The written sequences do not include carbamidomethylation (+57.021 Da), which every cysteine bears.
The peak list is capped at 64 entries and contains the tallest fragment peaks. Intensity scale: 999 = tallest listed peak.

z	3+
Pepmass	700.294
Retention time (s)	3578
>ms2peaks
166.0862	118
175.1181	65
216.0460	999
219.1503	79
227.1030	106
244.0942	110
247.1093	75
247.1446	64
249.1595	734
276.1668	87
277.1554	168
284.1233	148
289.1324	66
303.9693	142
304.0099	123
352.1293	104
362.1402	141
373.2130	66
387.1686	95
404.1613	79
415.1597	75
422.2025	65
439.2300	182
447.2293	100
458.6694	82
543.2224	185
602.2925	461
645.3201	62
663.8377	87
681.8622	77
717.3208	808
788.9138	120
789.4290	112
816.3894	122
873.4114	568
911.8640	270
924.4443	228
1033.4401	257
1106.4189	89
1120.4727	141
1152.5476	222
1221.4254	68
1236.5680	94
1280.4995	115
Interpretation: YIPEGMQCSCGVDYYTR
Estimated confidence: 0.99
Mods: only the fixed ones; Share of listed intensity explained: 56%; Cleavages seen: 11 of 16; Neutral mass: 2097.860 Da; Stretches of unproven order: Y1-I2, P3-Q7
Labelled peaks: 175.1181 is y1+ | 227.1030 is internal PE | 249.1595 is a2+ | 276.1668 is y2+ | 277.1554 is b2+ | 284.1233 is internal PEG | 404.1613 is internal SCGV | 422.2025 is y3-NH3+ | 439.2300 is y3+ | 543.2224 is internal PEGMQ | 602.2925 is y4+ | 717.3208 is y5+ | 816.3894 is y6+ | 873.4114 is y7+ | 911.8640 is y15++ | 1033.4401 is y8+ | 1120.4727 is y9+ | 1280.4995 is y10+

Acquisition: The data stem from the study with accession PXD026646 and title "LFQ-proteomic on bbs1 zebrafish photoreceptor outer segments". The sample was sourced from Danio rerio. The proteins underwent trypsin digestion. Instrument and fragmentation method: Q Exactive HF, HCD.